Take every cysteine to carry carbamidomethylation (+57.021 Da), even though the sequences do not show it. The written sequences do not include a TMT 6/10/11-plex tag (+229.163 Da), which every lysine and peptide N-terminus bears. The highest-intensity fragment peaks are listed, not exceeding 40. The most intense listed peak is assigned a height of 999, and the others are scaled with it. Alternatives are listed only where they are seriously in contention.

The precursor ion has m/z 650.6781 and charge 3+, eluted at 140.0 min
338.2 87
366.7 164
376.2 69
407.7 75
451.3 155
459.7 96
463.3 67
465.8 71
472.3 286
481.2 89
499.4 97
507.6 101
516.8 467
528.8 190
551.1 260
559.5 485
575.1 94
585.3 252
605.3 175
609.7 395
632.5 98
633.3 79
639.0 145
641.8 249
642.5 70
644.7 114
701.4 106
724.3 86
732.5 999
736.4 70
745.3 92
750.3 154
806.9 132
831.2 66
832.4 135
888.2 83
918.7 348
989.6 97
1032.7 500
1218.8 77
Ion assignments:
338.2 y2
451.3 y3
732.5 y6
366.7 y6²⁺
918.7 y7
459.7 y7²⁺
989.6 y8
559.5 y9²⁺
639.0 y11²⁺
745.3 b5
832.4 b6
481.2 b7²⁺
1032.7 b8
516.8 b8²⁺
1218.8 b9
609.7 b9²⁺
750.3 b12²⁺
806.9 b13²⁺
551.1 y9-H2O²⁺
472.3 b7-H2O²⁺
644.7 p-H2O³⁺
Top hit: DDLTASEAWPALLYR (99%)
Share of listed intensity explained: 72%
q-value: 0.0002
Species: Paratrimastix pyriformis
Neutral mass: 1949.012 Da

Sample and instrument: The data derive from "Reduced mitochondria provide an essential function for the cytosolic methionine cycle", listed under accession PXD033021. The sample is from Paratrimastix pyriformis. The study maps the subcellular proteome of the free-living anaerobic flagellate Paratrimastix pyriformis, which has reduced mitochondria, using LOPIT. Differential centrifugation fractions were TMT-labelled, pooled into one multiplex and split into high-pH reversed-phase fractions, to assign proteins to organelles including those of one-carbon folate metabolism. Sample details: material: cells; tmt channels: differential centrifugation subcellular fractions (LOPIT). The digesting enzyme was trypsin. Instrument: Orbitrap Fusion; fragmentation: CID. Fragment masses are of low resolution, good to about 0.5 m/z.